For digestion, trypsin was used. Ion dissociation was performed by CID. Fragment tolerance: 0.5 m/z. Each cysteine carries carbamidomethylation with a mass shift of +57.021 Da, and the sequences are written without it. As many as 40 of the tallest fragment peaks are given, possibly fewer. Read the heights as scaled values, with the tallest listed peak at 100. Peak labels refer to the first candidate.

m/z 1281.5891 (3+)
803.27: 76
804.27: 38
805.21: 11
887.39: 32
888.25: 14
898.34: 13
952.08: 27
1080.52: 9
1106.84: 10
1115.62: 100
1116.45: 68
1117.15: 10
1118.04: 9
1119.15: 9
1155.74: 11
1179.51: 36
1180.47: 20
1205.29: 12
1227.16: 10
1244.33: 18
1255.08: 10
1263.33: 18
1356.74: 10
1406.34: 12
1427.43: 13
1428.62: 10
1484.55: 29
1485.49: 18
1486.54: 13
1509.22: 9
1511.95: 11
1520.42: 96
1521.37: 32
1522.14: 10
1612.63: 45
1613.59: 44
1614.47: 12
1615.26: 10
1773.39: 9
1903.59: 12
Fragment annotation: {"803.27": "y7", "1205.29": "y11", "887.39": "y17^2+", "952.08": "y18^2+ +E", "1115.62": "y21^2+ +PTE", "1179.51": "y22^2+ +Q", "1244.33": "y23^2+ +E", "898.34": "b9", "1484.55": "b14", "1612.63": "b15 +Q", "1119.15": "b21^2+", "1406.34": "b27^2+", "1520.42": "b29^2+ +EV", "1155.74": "b33^3+", "1106.84": "y21-NH3^2+ or y21-H2O^2+", "804.27": "y7 M+1", "1485.49": "b14 M+1", "1613.59": "b15 M+1"}
Putative peptide: AVVEEAVEAKEEAEQPTEEPAAEEASSEVPAEKTEE selected as M+1 (90%)
PTMs: none; Neutral mass: 3841.745 Da (M+1 peak); Stretches of unproven order: A1-A9, K10-A13, P16-E18, P20-A21, A22-A25, E28-V29, P30-K33, T34-E36